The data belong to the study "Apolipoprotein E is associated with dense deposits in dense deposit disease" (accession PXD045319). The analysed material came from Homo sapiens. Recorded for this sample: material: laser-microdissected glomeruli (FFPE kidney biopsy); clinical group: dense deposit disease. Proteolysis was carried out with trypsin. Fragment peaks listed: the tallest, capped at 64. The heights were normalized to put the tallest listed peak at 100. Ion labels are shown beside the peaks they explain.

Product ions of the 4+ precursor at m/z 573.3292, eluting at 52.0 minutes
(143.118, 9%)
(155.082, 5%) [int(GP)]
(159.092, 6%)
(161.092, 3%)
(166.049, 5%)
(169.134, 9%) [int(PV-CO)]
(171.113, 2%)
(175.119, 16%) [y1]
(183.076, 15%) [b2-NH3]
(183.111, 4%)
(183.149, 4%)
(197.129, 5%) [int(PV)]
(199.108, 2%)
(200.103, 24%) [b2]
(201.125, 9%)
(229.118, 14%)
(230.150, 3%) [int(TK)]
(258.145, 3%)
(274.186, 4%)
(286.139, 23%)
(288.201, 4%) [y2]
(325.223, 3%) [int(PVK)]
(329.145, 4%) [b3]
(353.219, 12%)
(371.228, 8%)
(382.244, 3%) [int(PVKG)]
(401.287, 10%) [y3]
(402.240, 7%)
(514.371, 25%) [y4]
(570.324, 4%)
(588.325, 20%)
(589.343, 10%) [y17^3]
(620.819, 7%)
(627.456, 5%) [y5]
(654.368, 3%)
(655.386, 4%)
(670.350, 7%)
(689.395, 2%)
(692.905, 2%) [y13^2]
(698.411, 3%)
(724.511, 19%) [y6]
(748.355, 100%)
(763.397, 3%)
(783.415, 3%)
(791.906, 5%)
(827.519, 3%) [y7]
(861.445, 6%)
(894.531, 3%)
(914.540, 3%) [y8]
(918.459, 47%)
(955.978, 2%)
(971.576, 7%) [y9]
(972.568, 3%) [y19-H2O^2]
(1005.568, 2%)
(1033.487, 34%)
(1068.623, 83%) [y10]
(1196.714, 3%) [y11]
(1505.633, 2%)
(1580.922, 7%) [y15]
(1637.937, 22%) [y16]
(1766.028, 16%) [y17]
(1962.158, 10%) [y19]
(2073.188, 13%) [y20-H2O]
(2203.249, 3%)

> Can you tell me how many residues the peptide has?
22 residues in total.

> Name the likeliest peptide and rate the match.
1) AQEPVKGPVSTKPGSCPIILIR [99%]

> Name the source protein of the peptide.
Elafin (PI3, P19957), residues 61 to 82.

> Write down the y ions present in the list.
y1, y2, y3, y4, y5, y6, y7, y8, y9, y10, y11, y13, y15, y16, y17 and y19.

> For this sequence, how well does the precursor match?
Since the calculated m/z is 573.3292, the error works out to -0.1 ppm.